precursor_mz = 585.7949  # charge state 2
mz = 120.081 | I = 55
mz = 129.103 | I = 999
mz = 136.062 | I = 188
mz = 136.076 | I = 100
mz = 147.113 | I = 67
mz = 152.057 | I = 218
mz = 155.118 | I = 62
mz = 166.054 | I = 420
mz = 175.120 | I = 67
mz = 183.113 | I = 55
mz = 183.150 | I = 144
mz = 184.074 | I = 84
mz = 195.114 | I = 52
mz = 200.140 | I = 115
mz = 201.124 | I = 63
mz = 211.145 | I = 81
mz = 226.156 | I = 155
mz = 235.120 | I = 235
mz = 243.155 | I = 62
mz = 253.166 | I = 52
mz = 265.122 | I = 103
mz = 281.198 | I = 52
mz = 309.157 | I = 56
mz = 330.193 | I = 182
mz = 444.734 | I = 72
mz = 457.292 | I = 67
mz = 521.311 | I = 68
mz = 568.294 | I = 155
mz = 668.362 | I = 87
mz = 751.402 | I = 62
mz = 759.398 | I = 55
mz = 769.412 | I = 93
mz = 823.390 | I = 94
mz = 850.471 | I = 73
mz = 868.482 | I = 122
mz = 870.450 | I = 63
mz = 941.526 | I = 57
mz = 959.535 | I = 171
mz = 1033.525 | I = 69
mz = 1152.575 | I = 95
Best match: HPIAKEETVM[+15.9949] 99%
Molecular formula: C50H83N13O17S
Monoisotopic mass: 1169.5751 Da
Intensity explained: 26%
Backbone bonds with an ion: 5 of 9
Protein's organism: Homo sapiens
Observed mass: 1169.575 Da
Residues whose order the peaks leave open: A4-T8
Ion assignments:
166.054 → y1
265.122 → y2
823.390 → y7
1033.525 → y9
235.120 → b2
201.124 → y2-CH4SO
330.193 → b3-H2O
444.734 → b8-H2O(2+)
668.362 → int. PIAKEE

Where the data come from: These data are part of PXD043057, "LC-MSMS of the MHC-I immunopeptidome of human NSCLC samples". Species: Homo sapiens. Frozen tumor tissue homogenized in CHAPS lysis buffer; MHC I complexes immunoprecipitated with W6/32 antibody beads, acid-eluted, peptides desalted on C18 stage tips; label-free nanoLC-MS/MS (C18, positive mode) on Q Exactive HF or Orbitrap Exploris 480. Sample conditions: material: lung tumor tissue; clinical group: non-small cell lung carcinoma; extract: MHC class I immunoprecipitation (W6/32), eluted peptides. No enzymatic digestion preceded the measurement of these peptides.